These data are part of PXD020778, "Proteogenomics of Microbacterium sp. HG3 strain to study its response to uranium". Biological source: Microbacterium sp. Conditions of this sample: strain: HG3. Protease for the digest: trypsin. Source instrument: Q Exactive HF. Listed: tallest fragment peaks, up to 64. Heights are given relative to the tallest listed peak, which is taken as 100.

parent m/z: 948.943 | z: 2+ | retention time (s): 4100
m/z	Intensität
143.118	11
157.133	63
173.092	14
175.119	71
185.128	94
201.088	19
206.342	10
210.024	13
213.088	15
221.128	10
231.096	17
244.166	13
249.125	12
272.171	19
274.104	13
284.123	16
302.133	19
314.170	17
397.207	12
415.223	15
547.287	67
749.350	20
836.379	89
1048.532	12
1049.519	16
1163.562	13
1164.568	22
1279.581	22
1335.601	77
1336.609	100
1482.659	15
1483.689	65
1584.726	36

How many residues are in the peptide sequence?
The peptide has 18 residues.

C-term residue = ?
R (arginine).

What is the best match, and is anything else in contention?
{"IAETFGDDVISSDGSLDR": "99%"}

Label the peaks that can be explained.
175.12 is y1 | 547.29 is y5 | 749.35 is y7 | 836.38 is y8 | 1048.53 is y10 | 1163.56 is y11 | 1335.60 is y13 | 1482.66 is y14 | 185.13 is b2 | 314.17 is b3 | 415.22 is b4 | 397.21 is b4-H2O | 157.13 is a2 | 173.09 is int(AE-CO) | 201.09 is int(AE) | 221.13 is int(TF-CO) | 249.13 is int(TF) | 284.12 is int(AET-H2O) | 302.13 is int(AET) | 1336.61 is y13 isotope

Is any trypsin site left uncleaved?
None present.